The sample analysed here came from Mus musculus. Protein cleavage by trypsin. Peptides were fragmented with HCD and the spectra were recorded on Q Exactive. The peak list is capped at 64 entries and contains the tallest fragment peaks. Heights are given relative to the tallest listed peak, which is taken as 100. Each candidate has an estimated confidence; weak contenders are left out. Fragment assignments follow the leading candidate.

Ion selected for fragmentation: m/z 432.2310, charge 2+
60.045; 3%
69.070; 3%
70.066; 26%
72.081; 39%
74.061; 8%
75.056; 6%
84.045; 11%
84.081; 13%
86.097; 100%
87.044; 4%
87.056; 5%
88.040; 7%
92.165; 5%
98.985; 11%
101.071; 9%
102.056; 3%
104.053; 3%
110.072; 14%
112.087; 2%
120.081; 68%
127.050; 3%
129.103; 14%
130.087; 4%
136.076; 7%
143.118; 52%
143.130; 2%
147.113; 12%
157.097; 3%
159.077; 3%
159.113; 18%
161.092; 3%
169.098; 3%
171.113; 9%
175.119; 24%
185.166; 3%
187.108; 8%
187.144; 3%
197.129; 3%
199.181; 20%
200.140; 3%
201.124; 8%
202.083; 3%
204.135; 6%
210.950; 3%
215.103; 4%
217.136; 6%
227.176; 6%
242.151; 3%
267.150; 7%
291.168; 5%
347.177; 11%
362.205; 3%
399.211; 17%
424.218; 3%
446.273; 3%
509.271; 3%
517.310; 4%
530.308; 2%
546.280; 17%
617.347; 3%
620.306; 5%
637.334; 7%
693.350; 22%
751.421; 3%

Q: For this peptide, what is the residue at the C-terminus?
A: It is arginine (R).

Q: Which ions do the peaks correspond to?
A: 175.119 y1 +R | 399.211 y3 +SH | 546.280 y4 +F | 693.350 y5 +F | 347.177 y5^2 | 171.113 b2 +GI | 143.118 a2 | 60.045 immonium S | 86.097 immonium L/I | 110.072 immonium H | 112.087 immonium R-NH3 | 120.081 immonium F

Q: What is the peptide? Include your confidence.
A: GIFFSHR (confidence 90%)

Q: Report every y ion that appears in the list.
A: y1, y3, y4 and y5.

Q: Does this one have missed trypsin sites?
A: It has none.

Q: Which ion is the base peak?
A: The ion immonium L/I gives the peak at m/z 86.097; it corresponds to the immonium ion of leucine or isoleucine.